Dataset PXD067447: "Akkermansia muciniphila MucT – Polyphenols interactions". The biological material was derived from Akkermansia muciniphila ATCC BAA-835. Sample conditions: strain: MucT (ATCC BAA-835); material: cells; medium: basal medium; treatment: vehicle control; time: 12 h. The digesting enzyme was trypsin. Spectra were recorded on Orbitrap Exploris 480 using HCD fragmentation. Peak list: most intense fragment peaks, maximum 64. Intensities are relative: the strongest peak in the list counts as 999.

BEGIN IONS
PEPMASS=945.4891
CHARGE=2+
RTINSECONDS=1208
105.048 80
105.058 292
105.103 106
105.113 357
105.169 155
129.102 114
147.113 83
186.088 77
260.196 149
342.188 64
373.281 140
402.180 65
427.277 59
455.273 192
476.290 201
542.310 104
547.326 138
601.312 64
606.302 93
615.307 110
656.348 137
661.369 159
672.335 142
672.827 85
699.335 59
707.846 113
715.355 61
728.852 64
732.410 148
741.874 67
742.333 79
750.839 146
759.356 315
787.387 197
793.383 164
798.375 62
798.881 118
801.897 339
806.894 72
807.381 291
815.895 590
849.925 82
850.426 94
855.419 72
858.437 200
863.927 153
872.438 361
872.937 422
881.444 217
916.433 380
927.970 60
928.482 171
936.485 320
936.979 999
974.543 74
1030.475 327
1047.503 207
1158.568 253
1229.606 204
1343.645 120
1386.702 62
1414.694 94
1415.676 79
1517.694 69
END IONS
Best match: RGQISNMENKANACILK (99%)
Modifications: none | Calculated monoisotopic mass: 1888.9611 Da | Intensity explained: 72% | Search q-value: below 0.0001 | From protein: Elongation factor G (fusA, B2UMU2) | Location: 650-666 | Organism: Akkermansia muciniphila | Residues the ladder does not order: R1-Q3
Fragment ions: 129.102 (y1-H2O+) | 147.113 (y1+) | 186.088 (int GQ) | 260.196 (y2+) | 342.188 (b3+) | 373.281 (y3+) | 402.180 (int NACI) | 427.277 (a4+) | 455.273 (b4+) | 476.290 (y4+) | 542.310 (b5+) | 547.326 (y5+) | 606.302 (b11-H2O++) | 615.307 (b11++) | 656.348 (b6+) | 661.369 (y6+) | 672.335 (b12++) | 699.335 (b13-NH3++) | 707.846 (b13++) | 732.410 (y7+) | 750.839 (b14-NH3++) | 759.356 (b14++) | 787.387 (b7+) | 806.894 (b15-H2O++) | 807.381 (b15-NH3++) | 815.895 (b15++) | 858.437 (y16-H2O++) | 863.927 (b16-NH3++) | 872.438 (b16++) | 872.937 (b16++ M+1) | 916.433 (b8+) | 936.485 (parent-H2O++) | 936.979 (parent-NH3++) | 974.543 (y9+) | 1030.475 (b9+) | 1158.568 (b10+) | 1229.606 (b11+) | 1343.645 (b12+) | 1414.694 (b13+) | 1517.694 (b14+)